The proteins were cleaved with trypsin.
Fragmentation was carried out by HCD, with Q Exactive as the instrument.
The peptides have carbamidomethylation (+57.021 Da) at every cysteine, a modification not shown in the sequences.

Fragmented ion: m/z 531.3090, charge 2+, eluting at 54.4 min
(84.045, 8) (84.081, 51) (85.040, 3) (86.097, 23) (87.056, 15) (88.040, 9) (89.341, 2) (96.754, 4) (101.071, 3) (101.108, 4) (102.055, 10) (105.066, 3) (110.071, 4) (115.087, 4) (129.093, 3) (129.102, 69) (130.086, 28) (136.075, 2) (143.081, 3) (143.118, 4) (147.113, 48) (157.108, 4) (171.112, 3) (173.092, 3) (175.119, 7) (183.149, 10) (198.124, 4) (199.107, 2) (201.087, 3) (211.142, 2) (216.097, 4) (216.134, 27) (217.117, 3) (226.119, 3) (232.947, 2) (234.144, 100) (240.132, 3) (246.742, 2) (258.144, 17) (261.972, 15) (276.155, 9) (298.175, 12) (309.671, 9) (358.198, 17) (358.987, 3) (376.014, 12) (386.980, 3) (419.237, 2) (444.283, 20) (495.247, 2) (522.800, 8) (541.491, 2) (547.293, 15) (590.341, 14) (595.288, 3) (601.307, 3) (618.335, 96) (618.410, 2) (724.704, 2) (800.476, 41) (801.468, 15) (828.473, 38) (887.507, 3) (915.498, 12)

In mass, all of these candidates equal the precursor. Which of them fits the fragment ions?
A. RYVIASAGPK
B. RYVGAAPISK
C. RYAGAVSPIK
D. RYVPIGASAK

B; RYVGAAPISK.

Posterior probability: 99%
What each peak is:
m/z 84.08: imm. K-NH3
m/z 86.10: imm. L/I
m/z 101.11: imm. K
m/z 115.09: int. AA-CO
m/z 129.10: y1-H2O
m/z 130.09: y1-NH3
m/z 136.08: imm. Y
m/z 143.08: int. AA
m/z 147.11: y1
m/z 183.15: int. PI-CO
m/z 211.14: int. PI
m/z 216.13: y2-H2O
m/z 217.12: y2-NH3
m/z 234.14: y2
m/z 240.13: int. AAP
m/z 298.18: int. PIS
m/z 309.67: b6++
m/z 358.20: b7++
m/z 419.24: b3
m/z 444.28: y4
m/z 522.80: parent-NH3++
m/z 547.29: b5
m/z 590.34: a6
m/z 601.31: b6-NH3
m/z 618.34: b6
m/z 800.48: a8
m/z 828.47: b8
m/z 887.51: y9-H2O
m/z 915.50: b9